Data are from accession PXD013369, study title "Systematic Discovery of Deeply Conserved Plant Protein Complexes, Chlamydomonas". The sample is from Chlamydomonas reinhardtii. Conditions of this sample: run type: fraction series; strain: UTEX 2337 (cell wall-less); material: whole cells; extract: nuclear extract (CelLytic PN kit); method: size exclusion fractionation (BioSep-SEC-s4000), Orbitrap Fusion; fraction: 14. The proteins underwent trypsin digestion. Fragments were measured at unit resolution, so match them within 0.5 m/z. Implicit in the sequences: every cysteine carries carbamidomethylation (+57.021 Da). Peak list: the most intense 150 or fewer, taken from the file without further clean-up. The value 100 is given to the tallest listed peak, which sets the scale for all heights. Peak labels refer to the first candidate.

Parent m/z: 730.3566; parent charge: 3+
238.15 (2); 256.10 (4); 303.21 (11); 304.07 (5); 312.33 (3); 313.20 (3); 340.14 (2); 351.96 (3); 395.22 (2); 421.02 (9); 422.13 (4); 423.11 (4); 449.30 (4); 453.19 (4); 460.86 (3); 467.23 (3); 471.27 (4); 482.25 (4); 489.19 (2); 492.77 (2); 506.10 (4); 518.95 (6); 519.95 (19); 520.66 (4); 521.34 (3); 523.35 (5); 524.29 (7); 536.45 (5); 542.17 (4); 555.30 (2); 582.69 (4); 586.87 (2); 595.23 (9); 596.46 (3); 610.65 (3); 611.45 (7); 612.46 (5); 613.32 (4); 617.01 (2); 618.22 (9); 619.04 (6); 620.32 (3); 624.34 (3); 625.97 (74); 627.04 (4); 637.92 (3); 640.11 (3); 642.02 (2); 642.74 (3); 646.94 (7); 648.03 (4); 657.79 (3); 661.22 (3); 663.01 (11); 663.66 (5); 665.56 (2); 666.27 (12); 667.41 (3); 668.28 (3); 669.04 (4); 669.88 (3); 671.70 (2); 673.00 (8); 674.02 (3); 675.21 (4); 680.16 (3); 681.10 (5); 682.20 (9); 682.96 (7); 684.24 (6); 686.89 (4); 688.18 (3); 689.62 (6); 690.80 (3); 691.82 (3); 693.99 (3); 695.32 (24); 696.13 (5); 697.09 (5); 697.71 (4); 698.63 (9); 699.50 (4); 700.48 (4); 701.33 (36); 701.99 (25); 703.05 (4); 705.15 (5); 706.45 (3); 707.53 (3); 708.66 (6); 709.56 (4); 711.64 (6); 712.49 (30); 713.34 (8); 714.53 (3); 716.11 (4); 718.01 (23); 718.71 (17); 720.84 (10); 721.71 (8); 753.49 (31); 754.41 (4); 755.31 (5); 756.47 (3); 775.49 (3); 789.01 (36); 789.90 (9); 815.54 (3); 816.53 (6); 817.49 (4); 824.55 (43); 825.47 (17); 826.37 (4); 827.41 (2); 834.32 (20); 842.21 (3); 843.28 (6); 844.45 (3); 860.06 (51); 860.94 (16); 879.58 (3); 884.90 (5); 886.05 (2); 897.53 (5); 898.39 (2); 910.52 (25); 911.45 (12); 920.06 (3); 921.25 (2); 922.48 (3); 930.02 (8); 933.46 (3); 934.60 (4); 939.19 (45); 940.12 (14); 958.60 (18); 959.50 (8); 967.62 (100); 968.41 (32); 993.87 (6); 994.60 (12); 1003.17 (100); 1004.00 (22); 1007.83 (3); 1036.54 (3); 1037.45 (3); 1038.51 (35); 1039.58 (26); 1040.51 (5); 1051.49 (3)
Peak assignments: y24 2+ 967.62, y25 2+ 1003.17, y21 2+ 860.06, y23 2+ 939.19, y20 2+ 824.55, y19 2+ 789.01, y18 2+ 753.49, y22 2+ 910.52, y17 2+ 718.01, y24-H2O 2+ 958.60, b9-H2O 666.27, y2 303.21, y5 618.22, b8-H2O 595.23, y16 2+ 682.20, b9 684.24, b12 897.53, b10 755.31, b3 256.10, b7 542.17, b6 471.27, b4 313.20, b9-H2O isotope 667.41, y10 933.46, b12 isotope 898.39
Shortlist:
1. SPAGGTAAAAAAAGSGSGSGGGSLDKR 0.99
Mods: none
Chemical formula: C86H145N31O36
Precursor mass error: +0.5 ppm
Share of listed intensity explained: 39%
Cleavages seen: 14 of 26
Protein: Uncharacterized protein (CHLRE_13g573450v5, A0A2K3CZU5)
Location: 1594-1620
Taxon: Chlamydomonas reinhardtii
Precursor neutral mass: 2188.048 Da
Residues the ladder does not order: S1-P2, A13-S17, G18-G22, S23-D25, K26-R27